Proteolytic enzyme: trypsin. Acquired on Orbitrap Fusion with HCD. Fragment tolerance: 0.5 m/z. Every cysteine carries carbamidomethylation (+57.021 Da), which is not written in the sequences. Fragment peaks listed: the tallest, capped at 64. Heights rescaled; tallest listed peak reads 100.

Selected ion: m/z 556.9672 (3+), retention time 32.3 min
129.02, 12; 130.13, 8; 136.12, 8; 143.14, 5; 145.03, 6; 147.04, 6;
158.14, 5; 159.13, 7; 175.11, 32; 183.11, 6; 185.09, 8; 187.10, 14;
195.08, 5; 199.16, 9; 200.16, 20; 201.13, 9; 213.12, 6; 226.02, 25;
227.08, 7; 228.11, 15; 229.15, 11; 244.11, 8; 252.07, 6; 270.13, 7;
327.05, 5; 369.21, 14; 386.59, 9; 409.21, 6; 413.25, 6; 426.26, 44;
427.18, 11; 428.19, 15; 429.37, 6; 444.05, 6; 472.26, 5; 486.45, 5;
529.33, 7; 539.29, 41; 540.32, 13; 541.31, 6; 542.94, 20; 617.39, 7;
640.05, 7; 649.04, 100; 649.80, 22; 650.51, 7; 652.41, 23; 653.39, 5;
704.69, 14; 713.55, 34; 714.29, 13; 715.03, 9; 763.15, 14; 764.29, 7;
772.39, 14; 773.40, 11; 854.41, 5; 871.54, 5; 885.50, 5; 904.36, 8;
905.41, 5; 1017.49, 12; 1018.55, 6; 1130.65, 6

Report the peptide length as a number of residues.
15 amino acid residues.

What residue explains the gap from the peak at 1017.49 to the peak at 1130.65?
The observed gap, 113.16, agrees with the residue mass of leucine or isoleucine (L/I), 113.08.

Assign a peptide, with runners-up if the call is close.
GSVEPDRYIILGGHR
Confidence: 0.99

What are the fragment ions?
175.11 (y1); 369.21 (y3); 185.09 (y3(2+)); 426.26 (y4); 539.29 (y5); 270.13 (y5(2+)); 652.41 (y6); 542.94 (y9(2+)); 649.04 (y11(2+)); 713.55 (y12(2+)); 763.15 (y13(2+)); 145.03 (b2); 244.11 (b3); 187.10 (b4(2+)); 904.36 (b8); 1017.49 (b9); 1130.65 (b10); 158.14 (y1-17); 409.21 (y4-17); 226.02 (b3-18); 136.12 (immonium Y); 427.18 (y4 iso1); 540.32 (y5 iso1); 653.39 (y6 iso1); 905.41 (b8 iso1); 1018.55 (b9 iso1)